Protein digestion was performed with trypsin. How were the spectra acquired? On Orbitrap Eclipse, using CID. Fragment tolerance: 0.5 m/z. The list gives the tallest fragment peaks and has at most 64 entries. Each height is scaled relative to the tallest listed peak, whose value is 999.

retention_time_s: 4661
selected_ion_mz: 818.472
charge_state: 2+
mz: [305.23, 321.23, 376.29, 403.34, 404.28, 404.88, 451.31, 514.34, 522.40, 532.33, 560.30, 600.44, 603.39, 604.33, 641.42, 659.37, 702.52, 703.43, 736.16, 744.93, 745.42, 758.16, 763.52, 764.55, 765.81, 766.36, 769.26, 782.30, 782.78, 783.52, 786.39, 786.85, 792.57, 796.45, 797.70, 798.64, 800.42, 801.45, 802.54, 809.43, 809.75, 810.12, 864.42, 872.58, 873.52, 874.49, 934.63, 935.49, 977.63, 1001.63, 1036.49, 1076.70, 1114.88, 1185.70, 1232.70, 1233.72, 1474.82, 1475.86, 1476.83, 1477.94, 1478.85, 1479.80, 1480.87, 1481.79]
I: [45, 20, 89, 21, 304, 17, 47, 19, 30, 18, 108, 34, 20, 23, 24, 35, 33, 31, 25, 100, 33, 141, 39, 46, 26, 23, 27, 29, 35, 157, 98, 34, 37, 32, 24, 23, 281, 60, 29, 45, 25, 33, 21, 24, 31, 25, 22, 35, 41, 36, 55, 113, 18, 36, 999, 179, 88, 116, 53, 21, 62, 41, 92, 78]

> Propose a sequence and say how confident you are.
1) [+304.2071]-VPVTYLVPGSGSR (0.99)

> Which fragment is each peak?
{"a1": 376.29, "b1": 404.28, "y6": 560.30, "b3": 600.44, "y7-H2O": 641.42, "y7": 659.37, "b5": 864.42, "y9": 935.49, "b6": 977.63, "y10": 1036.49, "b7": 1076.70, "y12": 1232.70, "y12 isotope": 1233.72}